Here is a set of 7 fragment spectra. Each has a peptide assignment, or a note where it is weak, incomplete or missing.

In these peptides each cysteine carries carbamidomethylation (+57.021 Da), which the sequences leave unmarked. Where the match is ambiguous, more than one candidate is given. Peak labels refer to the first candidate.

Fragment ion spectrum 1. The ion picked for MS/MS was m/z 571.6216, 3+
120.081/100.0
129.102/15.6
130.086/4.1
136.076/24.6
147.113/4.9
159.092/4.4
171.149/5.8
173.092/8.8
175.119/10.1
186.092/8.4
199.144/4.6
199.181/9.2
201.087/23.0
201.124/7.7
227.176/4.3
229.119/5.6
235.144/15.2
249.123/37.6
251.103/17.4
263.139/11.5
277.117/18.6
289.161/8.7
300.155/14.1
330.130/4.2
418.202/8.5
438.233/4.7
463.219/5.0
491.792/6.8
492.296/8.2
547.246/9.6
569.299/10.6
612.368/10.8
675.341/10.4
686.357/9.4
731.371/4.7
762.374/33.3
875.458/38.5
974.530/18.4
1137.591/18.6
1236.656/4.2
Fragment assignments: 175.119 is y1, 289.161 is y3, 418.202 is y4, 547.246 is y5, 675.341 is y6, 762.374 is y7, 875.458 is y8, 438.233 is y8++, 974.530 is y9, 1137.591 is y10, 569.299 is y10++, 1236.656 is y11, 277.117 is b2, 249.123 is a2, 173.092 is internal EA-CO, 201.087 is internal EA, 201.124 is internal LS, 229.119 is internal EV, 235.144 is internal VY-CO, 263.139 is internal VY, 300.155 is internal AEV, 330.130 is internal EAE, 463.219 is internal AEVY, 120.081 is F immonium, 136.076 is Y immonium
Matches:
- FEAEVYVLSKEEGGR (confident, 99%)
Modified residues: none
Monoisotopic mass: 1711.8417 Da
Intensity explained: 79%
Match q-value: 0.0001
Residues the ladder does not order: F1-E2, A3-E4

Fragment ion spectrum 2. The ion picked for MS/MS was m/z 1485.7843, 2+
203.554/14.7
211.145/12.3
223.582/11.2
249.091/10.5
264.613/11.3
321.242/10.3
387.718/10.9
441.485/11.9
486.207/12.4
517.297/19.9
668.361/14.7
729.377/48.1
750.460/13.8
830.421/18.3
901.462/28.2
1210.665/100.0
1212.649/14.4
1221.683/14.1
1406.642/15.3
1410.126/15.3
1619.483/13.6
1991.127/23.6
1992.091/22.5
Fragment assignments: 517.297 is y4, 729.377 is y6, 830.421 is y7, 901.462 is y8, 1210.665 is y11, 1991.127 is y18, 1406.642 is b12, 211.145 is internal IP, 249.091 is internal TM(ox), 668.361 is internal PTVEQL
Matches:
- FINTM(ox)TQQPTVEQLIPLVATPDQELK (probable, 90%)
Modified residues: oxidation on M5
Monoisotopic mass: 2969.5420 Da
Intensity explained: 62%
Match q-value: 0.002
Residues the ladder does not order: F1-Q8, P9-E12, Q13-I15, P16-V18, P21-D22, Q23-K26

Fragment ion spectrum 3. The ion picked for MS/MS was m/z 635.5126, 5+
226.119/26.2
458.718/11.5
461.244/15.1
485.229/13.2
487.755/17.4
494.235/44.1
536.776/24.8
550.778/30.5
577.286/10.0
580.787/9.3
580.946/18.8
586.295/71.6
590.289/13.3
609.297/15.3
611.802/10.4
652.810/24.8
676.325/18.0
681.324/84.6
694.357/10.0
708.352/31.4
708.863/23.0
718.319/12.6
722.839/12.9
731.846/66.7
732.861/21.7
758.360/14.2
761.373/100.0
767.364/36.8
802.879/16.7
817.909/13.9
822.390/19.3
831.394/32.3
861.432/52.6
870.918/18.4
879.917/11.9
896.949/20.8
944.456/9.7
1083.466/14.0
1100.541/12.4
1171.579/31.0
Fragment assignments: 461.244 is y5, 590.289 is y6, 487.755 is y9++, 580.787 is y11++, 609.297 is y12++, 652.810 is y13++, 681.324 is y14++, 731.846 is y15++, 767.364 is y16++, 802.879 is y17++, 831.394 is y18++, 879.917 is y19++, 718.319 is b6, 458.718 is b8++, 494.235 is b9++, 1100.541 is b10, 550.778 is b10++, 1171.579 is b11, 586.295 is b11++, 708.352 is b13++, 722.839 is y15-H2O++, 758.360 is y16-H2O++, 822.390 is y18-H2O++, 870.918 is y19-H2O++, 944.456 is y20-H2O++, 485.229 is b9-H2O++, 577.286 is b11-H2O++, 226.119 is internal PGA
Matches:
- VETHNHPTAIAPFPGAATGSGGEIRDEGATGR (confident, 99%)
Modified residues: none
Monoisotopic mass: 3172.5286 Da
Intensity explained: 69%
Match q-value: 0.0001
Residues the ladder does not order: V1-H6, P7-T8, P12-F13, G22-E23, I24-D26, G28-R32

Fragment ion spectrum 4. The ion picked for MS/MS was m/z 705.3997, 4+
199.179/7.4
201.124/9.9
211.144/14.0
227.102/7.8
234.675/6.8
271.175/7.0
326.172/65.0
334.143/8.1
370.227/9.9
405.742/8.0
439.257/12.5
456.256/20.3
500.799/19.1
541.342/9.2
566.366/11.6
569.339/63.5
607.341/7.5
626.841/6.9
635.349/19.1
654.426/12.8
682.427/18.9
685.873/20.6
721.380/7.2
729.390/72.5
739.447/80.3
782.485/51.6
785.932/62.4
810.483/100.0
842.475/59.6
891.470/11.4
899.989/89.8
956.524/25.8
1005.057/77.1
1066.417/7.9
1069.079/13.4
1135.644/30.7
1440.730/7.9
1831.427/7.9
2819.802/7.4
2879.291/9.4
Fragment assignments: 500.799 is y8++, 635.349 is y11++, 685.873 is y12++, 729.390 is y13++, 785.932 is y14++, 842.475 is y15++, 899.989 is y16++, 956.524 is y17++, 1005.057 is y18++, 1069.079 is y20++, 456.256 is b4, 569.339 is b5, 682.427 is b6, 739.447 is b7, 370.227 is b7++, 810.483 is b8, 405.742 is b8++, 1135.644 is b11, 271.175 is y2-NH3, 626.841 is y11-NH3++, 1440.730 is y13-NH3, 891.470 is y16-NH3++, 541.342 is a5, 654.426 is a6, 782.485 is a8, 201.124 is internal IS, 211.144 is internal PI, 326.172 is internal PID, 439.257 is internal PIDI
Matches:
- RVEALIGAPIDIISTGPDRNETIVLR (confident, 99%)
Modified residues: none
Monoisotopic mass: 2817.5712 Da
Intensity explained: 92%
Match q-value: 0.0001
Residues the ladder does not order: R1-A4, G16-D18, R19-R26

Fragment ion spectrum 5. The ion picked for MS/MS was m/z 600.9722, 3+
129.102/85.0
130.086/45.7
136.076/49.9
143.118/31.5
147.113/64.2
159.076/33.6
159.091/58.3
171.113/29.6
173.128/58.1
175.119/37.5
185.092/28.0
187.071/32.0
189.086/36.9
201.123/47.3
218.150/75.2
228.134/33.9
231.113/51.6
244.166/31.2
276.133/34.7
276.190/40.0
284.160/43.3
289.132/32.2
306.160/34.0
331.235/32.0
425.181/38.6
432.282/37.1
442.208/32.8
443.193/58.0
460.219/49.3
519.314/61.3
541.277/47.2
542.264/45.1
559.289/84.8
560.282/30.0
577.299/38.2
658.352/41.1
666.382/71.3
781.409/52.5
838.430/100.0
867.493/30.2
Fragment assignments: 147.113 is y1, 218.150 is y2, 331.235 is y3, 432.282 is y4, 519.314 is y5, 666.382 is y6, 781.409 is y7, 838.430 is y8, 276.133 is b2, 577.299 is b5, 129.102 is y1-H2O, 130.086 is y1-NH3, 201.123 is y2-NH3, 460.219 is b4-H2O, 559.289 is b5-H2O, 658.352 is b6-H2O, 143.118 is internal VA-CO, 159.076 is internal TG, 171.113 is internal VA, 187.071 is internal AD, 189.086 is internal ST
Matches:
- QFTTVVADTGDFSTLAK (confident, 99%)
Modified residues: none
Monoisotopic mass: 1799.8941 Da
Intensity explained: 58%
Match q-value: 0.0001
Residues the ladder does not order: Q1-F2, T3-V5, V6-T9

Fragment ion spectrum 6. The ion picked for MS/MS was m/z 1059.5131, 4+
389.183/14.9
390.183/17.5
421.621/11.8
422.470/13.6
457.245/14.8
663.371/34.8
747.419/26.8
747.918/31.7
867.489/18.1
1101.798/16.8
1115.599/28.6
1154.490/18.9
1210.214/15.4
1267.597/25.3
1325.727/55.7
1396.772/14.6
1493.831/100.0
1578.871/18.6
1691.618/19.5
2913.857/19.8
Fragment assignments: 867.489 is y7, 1115.599 is y9, 1325.727 is y11, 663.371 is y11++, 1396.772 is y12, 1493.831 is y13, 747.419 is y13++, 1267.597 is b13, 390.183 is b8-H2O++, 747.918 is y13++ isotope
Matches:
- AKPEDQGAGDQGLM(ox)FGYASNETDVLMPAPITFSHQLVQR (unlikely, 35%)
- AKPEDQGAGDQGLMFGYASNETDVLM(ox)PAPITFSHQLVQR (unlikely, 25%)
The doubt is over which residue is modified.

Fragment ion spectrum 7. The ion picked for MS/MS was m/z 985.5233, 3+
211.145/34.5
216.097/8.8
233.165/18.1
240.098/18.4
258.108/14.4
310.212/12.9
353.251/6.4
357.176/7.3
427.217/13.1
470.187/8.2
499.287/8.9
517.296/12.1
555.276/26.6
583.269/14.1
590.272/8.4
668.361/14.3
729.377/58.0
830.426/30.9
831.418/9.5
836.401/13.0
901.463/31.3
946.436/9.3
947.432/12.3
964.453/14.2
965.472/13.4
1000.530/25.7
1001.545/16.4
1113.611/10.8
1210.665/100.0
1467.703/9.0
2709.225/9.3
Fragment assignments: 517.296 is y4, 729.377 is y6, 830.426 is y7, 901.463 is y8, 1000.530 is y9, 1113.611 is y10, 1210.665 is y11, 836.401 is b7, 964.453 is b8, 499.287 is y4-H2O, 590.272 is b5-NH3, 946.436 is b8-H2O, 947.432 is b8-NH3, 233.165 is a2, 211.145 is internal IP, 216.097 is internal NT, 240.098 is internal EQ-H2O, 258.108 is internal EQ, 310.212 is internal PLV, 357.176 is internal VEQ, 427.217 is internal PTVE, 470.187 is internal PDQE, 555.276 is internal PTVEQ, 583.269 is internal PDQEL, 668.361 is internal PTVEQL
Matches:
- FINTMTQQPTVEQLIPLVATPDQELK (probable, 90%)
Modified residues: none
Monoisotopic mass: 2953.5471 Da
Intensity explained: 89%
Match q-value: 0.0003
Residues the ladder does not order: F1-Q7, P9-I15, P21-D22, Q23-K26

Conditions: Enzymatic digestion was performed using trypsin. Acquisition details: instrument Q Exactive, fragmentation HCD.